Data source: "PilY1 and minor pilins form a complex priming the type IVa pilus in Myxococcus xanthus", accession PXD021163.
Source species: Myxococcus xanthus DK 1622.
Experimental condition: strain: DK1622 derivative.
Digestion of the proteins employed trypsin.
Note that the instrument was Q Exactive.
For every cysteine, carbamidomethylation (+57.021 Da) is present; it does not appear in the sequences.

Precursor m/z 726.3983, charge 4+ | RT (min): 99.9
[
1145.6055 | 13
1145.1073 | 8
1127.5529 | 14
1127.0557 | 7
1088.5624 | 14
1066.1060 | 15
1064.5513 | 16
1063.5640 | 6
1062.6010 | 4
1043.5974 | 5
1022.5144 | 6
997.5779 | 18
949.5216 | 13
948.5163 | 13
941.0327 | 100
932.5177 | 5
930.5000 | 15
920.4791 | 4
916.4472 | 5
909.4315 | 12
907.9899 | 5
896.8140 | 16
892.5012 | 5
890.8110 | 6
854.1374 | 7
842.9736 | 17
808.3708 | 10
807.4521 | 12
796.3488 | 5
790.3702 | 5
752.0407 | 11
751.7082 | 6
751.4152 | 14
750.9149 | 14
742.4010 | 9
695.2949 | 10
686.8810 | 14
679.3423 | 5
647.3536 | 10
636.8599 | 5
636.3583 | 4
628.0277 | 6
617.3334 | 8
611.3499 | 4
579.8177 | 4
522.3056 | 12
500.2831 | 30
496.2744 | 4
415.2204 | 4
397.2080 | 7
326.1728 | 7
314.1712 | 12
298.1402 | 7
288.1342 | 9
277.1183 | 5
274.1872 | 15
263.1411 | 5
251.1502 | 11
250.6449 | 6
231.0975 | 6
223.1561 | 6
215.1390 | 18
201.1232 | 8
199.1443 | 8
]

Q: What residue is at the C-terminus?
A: That is arginine (R).

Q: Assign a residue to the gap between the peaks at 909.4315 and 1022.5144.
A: gap=113.0829; residue=leucine or isoleucine (L/I); residue mass=113.0841

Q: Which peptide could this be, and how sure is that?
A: LTEEDALHLPVALQTLDLYRPLPER
Chance of being right: 0.99
Other possibilities: none found

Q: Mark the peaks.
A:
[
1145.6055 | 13 ?
1145.1073 | 8 ?
1127.5529 | 14 ?
1127.0557 | 7 ?
1088.5624 | 14 ?
1066.1060 | 15 y18²⁺
1064.5513 | 16 ?
1063.5640 | 6 ?
1062.6010 | 4 ?
1043.5974 | 5 y8
1022.5144 | 6 b9
997.5779 | 18 y17²⁺
949.5216 | 13 ?
948.5163 | 13 ?
941.0327 | 100 y16²⁺
932.5177 | 5 y16-NH3²⁺
930.5000 | 15 ?
920.4791 | 4 ?
916.4472 | 5 ?
909.4315 | 12 b8
907.9899 | 5 ?
896.8140 | 16 y23³⁺
892.5012 | 5 y15²⁺
890.8110 | 6 ?
854.1374 | 7 ?
842.9736 | 17 y14²⁺
808.3708 | 10 ?
807.4521 | 12 y13²⁺
796.3488 | 5 ?
790.3702 | 5 ?
752.0407 | 11 ?
751.7082 | 6 ?
751.4152 | 14 y12²⁺ iso1
750.9149 | 14 y12²⁺
742.4010 | 9 y12-NH3²⁺
695.2949 | 10 ?
686.8810 | 14 y11²⁺
679.3423 | 5 ?
647.3536 | 10 ?
636.8599 | 5 y10²⁺ iso1
636.3583 | 4 y10²⁺
628.0277 | 6 ?
617.3334 | 8 ?
611.3499 | 4 y5
579.8177 | 4 y9²⁺
522.3056 | 12 y8²⁺
500.2831 | 30 ?
496.2744 | 4 ?
415.2204 | 4 ?
397.2080 | 7 ?
326.1728 | 7 b3-H2O
314.1712 | 12 ?
298.1402 | 7 ?
288.1342 | 9 ?
277.1183 | 5 ?
274.1872 | 15 ?
263.1411 | 5 ?
251.1502 | 11 int LH
250.6449 | 6 ?
231.0975 | 6 int TE
223.1561 | 6 int LH-CO
215.1390 | 18 b2
201.1232 | 8 ?
199.1443 | 8 ?
]

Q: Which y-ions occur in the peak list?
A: y5, y8, y9, y10, y11, y12, y13, y14, y15, y16, y17, y18 and y23.